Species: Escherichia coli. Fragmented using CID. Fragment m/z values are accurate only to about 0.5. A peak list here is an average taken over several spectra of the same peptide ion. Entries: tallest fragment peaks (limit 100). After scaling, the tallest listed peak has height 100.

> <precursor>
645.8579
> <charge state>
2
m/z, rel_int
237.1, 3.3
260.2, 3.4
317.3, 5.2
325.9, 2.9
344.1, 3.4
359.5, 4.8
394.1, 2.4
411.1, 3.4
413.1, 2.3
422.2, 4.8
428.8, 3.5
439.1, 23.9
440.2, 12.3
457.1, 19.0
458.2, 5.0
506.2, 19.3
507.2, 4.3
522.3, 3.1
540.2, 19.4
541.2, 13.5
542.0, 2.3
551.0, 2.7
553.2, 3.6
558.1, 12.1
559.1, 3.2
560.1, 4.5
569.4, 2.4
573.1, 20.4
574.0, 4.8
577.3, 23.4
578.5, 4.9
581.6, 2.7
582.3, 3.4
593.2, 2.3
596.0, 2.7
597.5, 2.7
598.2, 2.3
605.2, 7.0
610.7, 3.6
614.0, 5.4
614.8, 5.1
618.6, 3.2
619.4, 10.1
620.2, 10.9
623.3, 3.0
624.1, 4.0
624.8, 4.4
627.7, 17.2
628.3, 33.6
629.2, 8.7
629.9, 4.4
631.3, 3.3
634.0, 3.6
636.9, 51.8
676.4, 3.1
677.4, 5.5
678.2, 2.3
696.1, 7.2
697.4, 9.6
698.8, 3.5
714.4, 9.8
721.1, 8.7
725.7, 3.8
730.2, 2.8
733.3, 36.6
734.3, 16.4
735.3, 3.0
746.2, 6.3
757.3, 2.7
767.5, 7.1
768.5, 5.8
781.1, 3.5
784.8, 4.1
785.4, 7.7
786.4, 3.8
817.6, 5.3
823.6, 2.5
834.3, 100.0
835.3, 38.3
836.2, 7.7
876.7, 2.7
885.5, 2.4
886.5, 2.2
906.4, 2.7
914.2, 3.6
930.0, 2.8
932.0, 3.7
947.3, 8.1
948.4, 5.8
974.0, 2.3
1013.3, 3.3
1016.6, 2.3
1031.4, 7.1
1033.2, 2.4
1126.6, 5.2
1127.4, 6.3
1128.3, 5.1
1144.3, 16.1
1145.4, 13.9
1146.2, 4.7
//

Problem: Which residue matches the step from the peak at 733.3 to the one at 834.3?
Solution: The difference is 101.0, which corresponds to threonine (T), residue mass 101.0.

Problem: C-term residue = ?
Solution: The residue is lysine (K).

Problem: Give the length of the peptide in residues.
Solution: Peptide length = 13 residues.

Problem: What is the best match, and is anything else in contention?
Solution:
1. GANTLTGVAM[Oxidation]VLK [very strong]

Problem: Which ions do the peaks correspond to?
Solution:
260.2: y2
506.2: y4
577.3: y5
676.4: y6
733.3: y7
834.3: y8
947.3: y9
344.1: b4
457.1: b5
558.1: b6
714.4: b8
785.4: b9
1144.3: b12
439.1: b5-H2O
540.2: b6-H2O
598.2: b7-NH3
1013.3: b11-H2O
1127.4: b12-NH3
636.9: prec-H2O++
458.2: b5 13C
507.2: y4 13C
559.1: b6 13C
734.3: y7 13C
786.4: b9 13C
835.3: y8 13C
948.4: y9 13C
1128.3: b12-NH3 13C
1145.4: b12 13C

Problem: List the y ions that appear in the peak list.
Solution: y2, y4, y5, y6, y7, y8 and y9.